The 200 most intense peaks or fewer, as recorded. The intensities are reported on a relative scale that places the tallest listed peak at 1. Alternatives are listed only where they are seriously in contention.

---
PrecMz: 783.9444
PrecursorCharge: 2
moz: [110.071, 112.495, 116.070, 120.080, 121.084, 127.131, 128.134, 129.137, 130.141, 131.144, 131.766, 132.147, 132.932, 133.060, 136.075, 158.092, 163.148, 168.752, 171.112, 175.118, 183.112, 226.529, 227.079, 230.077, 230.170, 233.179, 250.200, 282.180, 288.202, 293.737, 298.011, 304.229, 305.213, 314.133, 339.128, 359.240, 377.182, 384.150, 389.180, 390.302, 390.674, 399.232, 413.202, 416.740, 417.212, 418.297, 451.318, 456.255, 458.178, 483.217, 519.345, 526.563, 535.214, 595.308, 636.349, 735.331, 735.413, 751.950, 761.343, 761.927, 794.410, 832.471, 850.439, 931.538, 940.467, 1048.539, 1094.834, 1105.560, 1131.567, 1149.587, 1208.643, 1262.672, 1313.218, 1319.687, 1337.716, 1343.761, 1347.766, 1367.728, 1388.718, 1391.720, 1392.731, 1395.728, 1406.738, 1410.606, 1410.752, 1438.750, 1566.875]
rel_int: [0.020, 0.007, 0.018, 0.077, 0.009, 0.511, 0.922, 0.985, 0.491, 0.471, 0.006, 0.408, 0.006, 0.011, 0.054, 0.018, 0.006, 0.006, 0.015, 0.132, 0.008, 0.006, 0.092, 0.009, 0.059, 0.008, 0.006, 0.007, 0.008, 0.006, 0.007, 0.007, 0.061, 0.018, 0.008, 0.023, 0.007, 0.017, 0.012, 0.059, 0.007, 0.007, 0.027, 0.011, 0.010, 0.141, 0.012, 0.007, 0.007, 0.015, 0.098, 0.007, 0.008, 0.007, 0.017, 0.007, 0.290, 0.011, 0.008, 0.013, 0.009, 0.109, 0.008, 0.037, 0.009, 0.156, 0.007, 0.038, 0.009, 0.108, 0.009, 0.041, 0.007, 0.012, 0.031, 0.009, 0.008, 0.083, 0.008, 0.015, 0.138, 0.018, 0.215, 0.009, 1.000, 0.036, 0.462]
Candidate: [TMTpro]-LTPTDVYNAIR
Estimated confidence: 99%
Mods: a TMTpro tag on the N-terminus | Calculated mass: 1565.8738 Da | Explained intensity: 72% | Backbone bonds with an ion: 8 of 10 | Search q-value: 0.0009
Ions assigned: 127.13 reporter; 128.13 reporter; 129.14 reporter; 130.14 reporter; 131.14 reporter; 132.15 reporter; 136.08 imm. Y; 158.09 y1-NH3+; 175.12 y1+; 288.20 y2+; 305.21 tag ion; 314.13 int. PTD; 359.24 y3+; 377.18 int. VYN; 390.30 a1+; 413.20 int. PTDV; 417.21 y7-NH3++; 418.30 b1+; 456.26 y4-NH3+; 519.35 b2+; 636.35 y5+; 735.41 y6+; 832.47 b5+; 850.44 y7+; 931.54 b6+; 1048.54 y9+; 1131.57 y10-H2O+; 1149.59 y10+; 1208.64 b8+; 1566.88 precursor+

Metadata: enzyme=trypsin. Instrument of acquisition: Orbitrap Exploris 480. Charge deconvolution was applied to those fragments whose charge was readable.